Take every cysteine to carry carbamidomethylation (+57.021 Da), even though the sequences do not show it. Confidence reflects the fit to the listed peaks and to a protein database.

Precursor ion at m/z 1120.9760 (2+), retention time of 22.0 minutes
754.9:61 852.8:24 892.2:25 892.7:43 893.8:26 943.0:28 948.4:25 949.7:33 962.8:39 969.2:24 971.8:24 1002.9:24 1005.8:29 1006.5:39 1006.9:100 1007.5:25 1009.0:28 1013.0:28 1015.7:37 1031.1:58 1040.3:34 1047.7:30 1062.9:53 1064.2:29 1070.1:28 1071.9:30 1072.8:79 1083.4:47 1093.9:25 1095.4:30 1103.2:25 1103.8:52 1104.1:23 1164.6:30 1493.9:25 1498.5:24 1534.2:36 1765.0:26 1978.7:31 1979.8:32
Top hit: QSSGEEDSEQSEGKTSDVDAR
Confidence: 0.90
Precursor error: +2.8 ppm
Intensity explained: 11%
Bond coverage: 4 of 20
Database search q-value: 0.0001
Neutral mass: 2239.937 Da
Labelled peaks: 754.9 = y14(2+) | 948.4 = y9 | 949.7 = b9 | 1164.6 = y11

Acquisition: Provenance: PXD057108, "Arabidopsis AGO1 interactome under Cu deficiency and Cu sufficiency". Taxonomy: Arabidopsis thaliana. Experimental condition: strain: Col-0; material: seedlings; time: 12 days growth; extract: Strep-Tactin affinity purification of TST-AGO1 complexes. Proteins were cut into peptides with trypsin. Peptides were fragmented with CID and the spectra were recorded on Orbitrap Fusion. Low-resolution MS/MS; allow 0.5 m/z on fragment masses.